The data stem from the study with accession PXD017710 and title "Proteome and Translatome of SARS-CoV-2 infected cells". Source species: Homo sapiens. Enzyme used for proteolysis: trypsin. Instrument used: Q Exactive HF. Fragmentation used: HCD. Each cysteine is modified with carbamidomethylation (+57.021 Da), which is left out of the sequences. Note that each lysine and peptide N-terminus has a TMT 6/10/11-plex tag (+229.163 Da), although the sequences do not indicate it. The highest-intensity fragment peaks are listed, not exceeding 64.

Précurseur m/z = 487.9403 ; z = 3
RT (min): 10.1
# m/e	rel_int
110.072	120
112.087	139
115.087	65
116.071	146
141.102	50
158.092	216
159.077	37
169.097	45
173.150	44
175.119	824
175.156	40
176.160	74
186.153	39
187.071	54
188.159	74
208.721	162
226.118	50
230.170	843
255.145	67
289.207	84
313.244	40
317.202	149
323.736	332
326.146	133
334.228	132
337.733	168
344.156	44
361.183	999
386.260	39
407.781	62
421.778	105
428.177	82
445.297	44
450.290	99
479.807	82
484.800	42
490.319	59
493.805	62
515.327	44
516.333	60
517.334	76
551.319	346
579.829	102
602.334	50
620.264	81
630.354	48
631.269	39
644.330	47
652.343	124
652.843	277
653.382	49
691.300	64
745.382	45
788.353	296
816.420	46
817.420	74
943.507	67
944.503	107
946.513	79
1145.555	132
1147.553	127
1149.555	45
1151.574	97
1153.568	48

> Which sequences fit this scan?
SKPAGSDGER
Confidence in the match: very strong

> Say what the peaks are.
y3	361.183
whole tag	230.170
y1	175.119
b7++	551.319
y8	788.353
y1-NH3	158.092
b2++	337.733
b1	317.202
imm R-NH3	112.087
b4++	421.778
b8++	579.829
b5++	450.290
a1	289.207
internal-PAGSD	428.177
y6	620.264
y7	691.300
b6++	493.805
internal-GE	187.071
internal-PA-CO	141.102
internal-PAG	226.118
internal-PA	169.097
y3-NH3	344.156
b6-H2O++	484.800
b3++	386.260
internal-GE-CO	159.077

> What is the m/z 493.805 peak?
The ion b6++ accounts for m/z 493.805: the first 6 residues (SKPAGS), charge 2+.

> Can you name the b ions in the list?
b1, b2, b3, b4, b5, b6, b7 and b8.

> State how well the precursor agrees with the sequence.
By calculation the m/z is 487.9402, which means an error of +0.1 ppm.